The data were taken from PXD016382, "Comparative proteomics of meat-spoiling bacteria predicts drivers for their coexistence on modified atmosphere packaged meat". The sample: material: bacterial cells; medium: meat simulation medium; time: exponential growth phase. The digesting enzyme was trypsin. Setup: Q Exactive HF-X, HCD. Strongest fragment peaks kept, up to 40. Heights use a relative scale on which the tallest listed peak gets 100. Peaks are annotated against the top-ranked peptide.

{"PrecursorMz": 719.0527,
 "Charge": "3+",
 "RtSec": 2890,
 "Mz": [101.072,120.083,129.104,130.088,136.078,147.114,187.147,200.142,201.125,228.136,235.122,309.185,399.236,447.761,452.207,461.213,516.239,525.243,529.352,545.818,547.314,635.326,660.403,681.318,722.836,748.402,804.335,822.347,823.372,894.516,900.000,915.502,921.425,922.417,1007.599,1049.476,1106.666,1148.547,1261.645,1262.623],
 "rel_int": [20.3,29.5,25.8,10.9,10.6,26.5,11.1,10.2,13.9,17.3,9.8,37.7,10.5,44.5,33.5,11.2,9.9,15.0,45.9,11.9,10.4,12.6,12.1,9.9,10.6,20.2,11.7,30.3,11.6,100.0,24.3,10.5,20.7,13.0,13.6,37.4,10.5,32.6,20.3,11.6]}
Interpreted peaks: {"imm(Q)": 101.072, "y1-H2O": 129.104, "y1-NH3": 130.088, "imm(Y)": 136.078, "y1": 147.114, "VQ-CO internal": 200.142, "TV internal": 201.125, "VQ internal": 228.136, "PH internal": 235.122, "y7 2+": 399.236, "y8 2+": 447.761, "b9-H2O 2+": 452.207, "b9 2+": 461.213, "b10-H2O 2+": 516.239, "b10 2+": 525.243, "y5": 547.314, "PHITDA internal": 635.326, "y6": 660.403, "b8-H2O": 804.335, "b8": 822.347, "y8": 894.516, "b9": 921.425, "y9": 1007.599, "b10": 1049.476, "y10": 1106.666, "b11": 1148.547}
Putative IDs: {"RGDYN(deam)GGTVQVIPHITDAIK": "medium"}